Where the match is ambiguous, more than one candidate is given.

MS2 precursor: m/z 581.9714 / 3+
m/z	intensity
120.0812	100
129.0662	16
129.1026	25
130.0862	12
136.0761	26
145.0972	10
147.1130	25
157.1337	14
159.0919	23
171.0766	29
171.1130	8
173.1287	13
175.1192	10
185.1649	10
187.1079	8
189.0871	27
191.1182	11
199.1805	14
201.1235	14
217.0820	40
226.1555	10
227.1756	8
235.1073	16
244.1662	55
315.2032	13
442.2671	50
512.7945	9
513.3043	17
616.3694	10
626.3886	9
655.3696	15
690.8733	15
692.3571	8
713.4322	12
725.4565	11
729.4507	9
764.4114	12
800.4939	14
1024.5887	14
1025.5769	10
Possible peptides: {"TDFADGISHALTSIAPK": "confident, 99%"}
PTMs: none
Elemental formula: C77H122N20O26
Precursor error: +4.8 ppm
Explained intensity: 58%
Cleavages seen: 10 of 16
Measured neutral mass: 1742.892 Da
Order taken from the database: T1-D2, D5-I7, S8-H9, T12-I14
Identified fragments: {"imm(F)": 120.0812, "y1-H2O": 129.1026, "y1-NH3": 130.0862, "y1": 147.1130, "GI internal": 171.1130, "IS-CO internal": 173.1287, "a2": 189.0871, "IS internal": 201.1235, "b2": 217.0820, "y2-H2O": 226.1555, "y2": 244.1662, "y3": 315.2032, "y10++": 512.7945, "y6": 616.3694, "y13++": 655.3696, "y14++": 690.8733, "y7": 729.4507, "y15++": 764.4114, "y8": 800.4939, "y10": 1024.5887}

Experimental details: Peptides were produced with trypsin as the protease. Fragmented by HCD.